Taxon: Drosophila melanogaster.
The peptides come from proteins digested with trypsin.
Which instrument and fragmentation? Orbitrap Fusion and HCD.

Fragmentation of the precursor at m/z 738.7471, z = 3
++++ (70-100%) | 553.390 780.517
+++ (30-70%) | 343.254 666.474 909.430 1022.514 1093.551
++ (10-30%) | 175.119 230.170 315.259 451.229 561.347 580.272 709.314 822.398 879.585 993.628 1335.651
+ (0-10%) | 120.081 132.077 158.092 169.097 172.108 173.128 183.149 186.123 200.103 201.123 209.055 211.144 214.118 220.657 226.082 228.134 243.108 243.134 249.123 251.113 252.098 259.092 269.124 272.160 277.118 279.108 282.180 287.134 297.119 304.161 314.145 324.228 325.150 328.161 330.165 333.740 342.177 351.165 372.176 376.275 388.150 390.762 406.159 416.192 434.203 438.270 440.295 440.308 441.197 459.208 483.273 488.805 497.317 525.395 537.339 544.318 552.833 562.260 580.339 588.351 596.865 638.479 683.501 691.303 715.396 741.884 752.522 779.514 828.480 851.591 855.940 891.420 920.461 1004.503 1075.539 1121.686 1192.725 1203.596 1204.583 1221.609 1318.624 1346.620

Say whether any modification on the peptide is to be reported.
Yes, the peptide has a TMT 6/10/11-plex tag on the N-terminus.

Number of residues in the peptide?
Peptide length = 17 residues.

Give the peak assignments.
| m/z | ion |
|---|---|
| 175.119 | y1 +R |
| 304.161 | y2 +E |
| 451.229 | y3 +F |
| 580.272 | y4 +E |
| 709.314 | y5 +E |
| 822.398 | y6 +L |
| 909.430 | y7 +S |
| 1022.514 | y8 +L |
| 1093.551 | y9 +A |
| 1221.609 | y10 +Q |
| 1335.651 | y11 +N |
| 343.254 | b1 +(+229.16)-L |
| 440.308 | b2 +P |
| 553.390 | b3 +L |
| 666.474 | b4 +L |
| 780.517 | b5 +N |
| 879.585 | b6 +V |
| 993.628 | b7 +N |
| 1121.686 | b8 +Q |
| 1192.725 | b9 +A |
| 158.092 | y1-NH3 |
| 287.134 | y2-NH3 |
| 434.203 | y3-NH3 |
| 562.260 | y4-H2O |
| 691.303 | y5-H2O |
| 891.420 | y7-H2O |
| 1004.503 | y8-H2O |
| 1075.539 | y9-H2O |
| 1203.596 | y10-H2O |
| 1204.583 | y10-NH3 |
| 1318.624 | y11-NH3 |
| 315.259 | a1 |
| 525.395 | a3 |
| 638.479 | a4 |
| 752.522 | a5 |
| 851.591 | a6 |
| 172.108 | int(QA-CO) |
| 173.128 | int(LS-CO) |
| 183.149 | int(PL-CO) |
| 186.123 | int(NV-CO) |
| 200.103 | int(QA) |
| 201.123 | int(LS) |
| 211.144 | int(PL) |
| 214.118 | int(NV) |
| 228.134 | int(LN) |
| 243.108 | int(NQ) |
| 243.134 | int(LE) |
| 249.123 | int(EF-CO) |
| 259.092 | int(EE) |
| 272.160 | int(ALS) |
| 277.118 | int(EF) |
| 314.145 | int(NQA) |
| 324.228 | int(PLL) |
| 328.161 | int(NVN) |
| 330.165 | int(SLE) |
| 342.177 | int(VNQ) |
| 372.176 | int(LEE) |
| 388.150 | int(EEF-H2O) |
| 406.159 | int(EEF) |
| 438.270 | int(PLLN) |
| 459.208 | int(SLEE) |
| 537.339 | int(PLLNV) |
| 120.081 | F immonium |
| 230.170 | tag ion |

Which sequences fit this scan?
1. (+229.16)-LPLLNVNQALSLEEFER, 0.99

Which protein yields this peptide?
Eukaryotic translation initiation factor 4E transporter (4E-T, Q8IH18), residues 983 to 999; the same sequence is also encoded elsewhere (other genes: 1).

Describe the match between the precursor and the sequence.
We calculate m/z 738.7492, so the error is -2.9 ppm.

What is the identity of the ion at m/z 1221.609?
mz=1221.609; ion=y10; description=the last 10 residues (QALSLEEFER), charge 1+

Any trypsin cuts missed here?
It has none.